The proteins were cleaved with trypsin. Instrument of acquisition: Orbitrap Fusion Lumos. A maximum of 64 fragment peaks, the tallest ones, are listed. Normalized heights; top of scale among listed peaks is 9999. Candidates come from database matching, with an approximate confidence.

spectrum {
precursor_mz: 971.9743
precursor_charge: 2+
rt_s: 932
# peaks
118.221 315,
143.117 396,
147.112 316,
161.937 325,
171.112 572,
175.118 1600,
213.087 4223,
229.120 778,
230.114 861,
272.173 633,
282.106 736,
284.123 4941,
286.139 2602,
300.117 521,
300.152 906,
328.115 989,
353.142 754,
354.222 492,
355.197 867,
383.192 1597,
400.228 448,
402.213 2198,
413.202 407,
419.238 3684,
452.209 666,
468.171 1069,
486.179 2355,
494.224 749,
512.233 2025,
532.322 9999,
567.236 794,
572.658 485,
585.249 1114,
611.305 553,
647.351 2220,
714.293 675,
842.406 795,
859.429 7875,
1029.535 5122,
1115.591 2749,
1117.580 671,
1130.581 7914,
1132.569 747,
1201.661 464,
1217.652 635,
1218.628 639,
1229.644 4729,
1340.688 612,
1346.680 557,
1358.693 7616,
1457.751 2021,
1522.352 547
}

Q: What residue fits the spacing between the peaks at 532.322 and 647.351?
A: The gap equals 115.029 and corresponds to aspartate (D), which has a residue mass of 115.027.

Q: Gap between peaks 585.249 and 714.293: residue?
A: Measured gap 129.044 versus residue mass 129.043: a match to glutamate (E).

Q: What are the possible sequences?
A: DSPDAVEVTGLPDDIPFR (98%)

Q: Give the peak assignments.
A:
175.118 → y1
419.238 → y3
532.322 → y4
647.351 → y5
859.429 → y7
1029.535 → y9
1130.581 → y10
1229.644 → y11
1358.693 → y12
1457.751 → y13
300.117 → b3
486.179 → b5
585.249 → b6
714.293 → b7
402.213 → y3-NH3
842.406 → y7-NH3
1340.688 → y12-H2O
282.106 → b3-H2O
468.171 → b5-H2O
567.236 → b6-H2O
143.117 → internal-AV-CO
171.112 → internal-AV
213.087 → internal-PD
229.120 → internal-VE
284.123 → internal-PDA
286.139 → internal-DAV
300.152 → internal-AVE
328.115 → internal-PDD
383.192 → internal-PDAV
512.233 → internal-PDAVE
611.305 → internal-PDAVEV

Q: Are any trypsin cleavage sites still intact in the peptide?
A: None were missed.

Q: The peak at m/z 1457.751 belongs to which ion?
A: m/z 1457.751: y13, the last 13 residues (VEVTGLPDDIPFR), charge 1+.

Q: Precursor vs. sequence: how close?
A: The theoretical m/z is 971.9733, which gives an error of +1.1 ppm.